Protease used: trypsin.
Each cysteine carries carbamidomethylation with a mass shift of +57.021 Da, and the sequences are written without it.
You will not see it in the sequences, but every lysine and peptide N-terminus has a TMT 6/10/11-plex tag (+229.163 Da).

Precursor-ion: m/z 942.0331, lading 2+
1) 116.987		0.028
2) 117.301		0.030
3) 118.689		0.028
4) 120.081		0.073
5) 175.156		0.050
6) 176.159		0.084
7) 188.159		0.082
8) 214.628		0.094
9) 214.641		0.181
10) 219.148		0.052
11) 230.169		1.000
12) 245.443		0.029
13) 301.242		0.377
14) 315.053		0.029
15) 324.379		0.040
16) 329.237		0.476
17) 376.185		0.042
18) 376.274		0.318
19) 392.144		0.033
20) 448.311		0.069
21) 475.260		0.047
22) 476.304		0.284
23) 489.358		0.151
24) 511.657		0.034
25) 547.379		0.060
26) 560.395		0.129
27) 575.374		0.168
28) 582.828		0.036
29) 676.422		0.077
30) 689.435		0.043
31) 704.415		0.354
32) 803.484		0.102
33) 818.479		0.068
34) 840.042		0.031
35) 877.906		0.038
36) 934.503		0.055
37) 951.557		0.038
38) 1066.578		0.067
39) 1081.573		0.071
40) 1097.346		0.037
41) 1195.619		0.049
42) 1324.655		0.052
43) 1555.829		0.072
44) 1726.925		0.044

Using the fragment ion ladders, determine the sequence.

The uncharged mass of the precursor at m/z 942.0331 (2+) is 1882.052 Da.

y series, read from the C-terminus, beginning at water plus a proton (19.018):
y1 376.274: +357.256 = K(+229.16)
y2 489.358: +113.084 = L/I
y3 560.395: +71.037 = A
y4 689.435: +129.040 = E
y5 818.479: +129.044 = E
Whole peptide (MH+) minus the last y ion: 1064.58 = an unassigned stretch

b series from the N-terminal end, starting value H+ (1.007):
b1 329.237: +328.230 = V with the terminal +229.16
b2 476.304: +147.067 = F
b3 575.374: +99.070 = V
b4 704.415: +129.041 = E
b5 803.484: +99.069 = V

From b 803.484, y 818.479 and the neutral mass: 262.10 = a gap, perhaps D + F

Putting the steps together: VFVEV<gap 262.10>EEALK. This is not a full sequence. L stands for leucine or isoleucine, which have the same mass.

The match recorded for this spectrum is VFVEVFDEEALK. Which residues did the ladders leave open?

Gap 262.10 -> FD (262.095)
Peptide mass: 1882.049 Da (calculated).

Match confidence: firm
Peak labels:
  120.081 immonium F
  230.169 whole tag
  301.242 a1
  329.237 b1
  376.185 int FVE
  376.274 y1
  392.144 int FDE
  448.311 a2
  476.304 b2
  489.358 y2
  547.379 a3
  560.395 y3
  575.374 b3
  676.422 a4
  689.435 y4
  704.415 b4
  803.484 b5
  818.479 y5